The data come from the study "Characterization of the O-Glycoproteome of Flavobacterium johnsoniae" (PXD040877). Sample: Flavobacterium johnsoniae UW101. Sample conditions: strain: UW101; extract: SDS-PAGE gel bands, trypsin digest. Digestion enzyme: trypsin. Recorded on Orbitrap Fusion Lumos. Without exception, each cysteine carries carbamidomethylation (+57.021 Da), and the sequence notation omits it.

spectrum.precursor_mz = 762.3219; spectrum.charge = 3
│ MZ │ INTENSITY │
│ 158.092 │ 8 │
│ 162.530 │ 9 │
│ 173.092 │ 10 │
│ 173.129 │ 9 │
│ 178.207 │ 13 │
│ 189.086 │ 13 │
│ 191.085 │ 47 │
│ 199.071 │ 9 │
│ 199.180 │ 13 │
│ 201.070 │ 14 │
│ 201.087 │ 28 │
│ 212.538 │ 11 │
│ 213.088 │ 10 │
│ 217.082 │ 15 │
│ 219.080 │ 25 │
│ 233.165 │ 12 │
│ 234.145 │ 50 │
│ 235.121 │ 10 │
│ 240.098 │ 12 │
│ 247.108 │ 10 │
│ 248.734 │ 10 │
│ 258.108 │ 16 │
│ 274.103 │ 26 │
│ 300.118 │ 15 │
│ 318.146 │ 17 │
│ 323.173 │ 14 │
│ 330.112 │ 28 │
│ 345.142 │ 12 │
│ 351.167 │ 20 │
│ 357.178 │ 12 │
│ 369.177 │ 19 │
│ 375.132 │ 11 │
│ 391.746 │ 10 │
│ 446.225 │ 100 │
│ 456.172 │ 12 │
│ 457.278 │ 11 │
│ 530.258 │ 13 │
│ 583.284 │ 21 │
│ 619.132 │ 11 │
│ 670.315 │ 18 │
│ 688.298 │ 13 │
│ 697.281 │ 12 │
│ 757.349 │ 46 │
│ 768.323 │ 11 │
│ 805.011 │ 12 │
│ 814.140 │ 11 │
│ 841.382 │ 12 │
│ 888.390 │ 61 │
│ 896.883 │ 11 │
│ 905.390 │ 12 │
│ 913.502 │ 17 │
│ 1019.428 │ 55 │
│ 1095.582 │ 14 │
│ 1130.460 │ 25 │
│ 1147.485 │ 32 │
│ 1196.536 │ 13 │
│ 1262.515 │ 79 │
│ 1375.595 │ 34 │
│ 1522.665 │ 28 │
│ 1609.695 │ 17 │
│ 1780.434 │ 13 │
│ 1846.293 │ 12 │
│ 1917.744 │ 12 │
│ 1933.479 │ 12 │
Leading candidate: MSEGAEASFIDQMMSSHPDSK
Posterior probability: 0.99
Alternative assignments: none
Calculated monoisotopic mass: 2283.9446 Da
Error: -0.3 ppm
Share of listed intensity explained: 71%
Cleavages seen: 14 of 20
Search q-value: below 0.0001
Protein match: Peptidase subfamily M48-like protein (Fjoh_0225, A5FNF7)
Residues: 222-242
Stretches of unproven order: M1-S2, E3-A5, E6-A7, P18-D19, S20-K21
Fragment assignments:
- 173.092: int(AE-28)
- 189.086: int(SE-28)
- 191.085: a2
- 199.071: int(SE-18)
- 201.070: b2-18
- 201.087: int(AE)
- 213.088: int(PD)
- 217.082: int(SE)
- 219.080: b2
- 234.145: y2
- 235.121: int(HP)
- 240.098: int(EGA-18)
- 258.108: int(EGA)
- 274.103: int(SEG)
- 300.118: int(PDS)
- 330.112: b3-18
- 345.142: int(SEGA)
- 357.178: int(IDQ)
- 375.132: int(DQM)
- 446.225: y4
- 583.284: y5
- 670.315: y6
- 688.298: y12(2+)
- 757.349: y7
- 888.390: y8
- 896.883: y16-17(2+)
- 905.390: y16(2+)
- 1019.428: y9
- 1130.460: y10-17
- 1147.485: y10
- 1262.515: y11
- 1375.595: y12
- 1522.665: y13
- 1609.695: y14